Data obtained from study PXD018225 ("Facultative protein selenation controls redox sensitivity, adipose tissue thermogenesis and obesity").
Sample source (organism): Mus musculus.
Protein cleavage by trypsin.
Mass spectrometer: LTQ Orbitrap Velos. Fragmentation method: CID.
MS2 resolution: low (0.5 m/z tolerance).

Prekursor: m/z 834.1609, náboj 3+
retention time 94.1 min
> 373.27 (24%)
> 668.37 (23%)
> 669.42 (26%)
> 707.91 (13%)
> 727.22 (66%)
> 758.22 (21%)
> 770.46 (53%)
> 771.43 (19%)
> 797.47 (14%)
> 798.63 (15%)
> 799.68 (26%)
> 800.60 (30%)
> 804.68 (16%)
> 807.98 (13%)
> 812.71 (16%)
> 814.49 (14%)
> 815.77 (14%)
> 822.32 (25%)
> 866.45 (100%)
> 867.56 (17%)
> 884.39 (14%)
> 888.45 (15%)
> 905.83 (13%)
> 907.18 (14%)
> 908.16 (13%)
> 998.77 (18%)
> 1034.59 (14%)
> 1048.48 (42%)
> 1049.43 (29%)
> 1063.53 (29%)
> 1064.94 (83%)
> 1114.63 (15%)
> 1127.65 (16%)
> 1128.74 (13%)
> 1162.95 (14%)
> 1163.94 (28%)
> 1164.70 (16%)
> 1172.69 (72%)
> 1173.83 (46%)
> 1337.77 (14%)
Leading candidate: [+229.1629]-GFTLGVEDILVK[+229.1629]PNADVVR
Est. probability: 0.90
Mods: a TMT 6/10/11-plex tag on the N-terminus and a TMT 6/10/11-plex tag on K12
Calculated mass: 2499.4467 Da
Precursor mass error: +5.7 ppm
Explained intensity: 47%
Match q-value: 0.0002
Source protein: DNA-directed RNA polymerase I subunit RPA1 (Polr1a, O35134)
Location: 801-819
Neutral mass: 2499.461 Da
Annotation: b(12)++ at 866.45 | b(16)++ at 1064.94 | y(11)++ at 727.22 | y(7)+ at 770.46 | b(8)+ at 1048.48 | b(8)+ isotope at 1049.43 | b(18)++ at 1163.94 | y(3)+ at 373.27 | y(7)+ isotope at 771.43 | y(8)+ at 1127.65 | b(17)++ at 1114.63 | y(17)++ at 1034.59 | y(8)+ isotope at 1128.74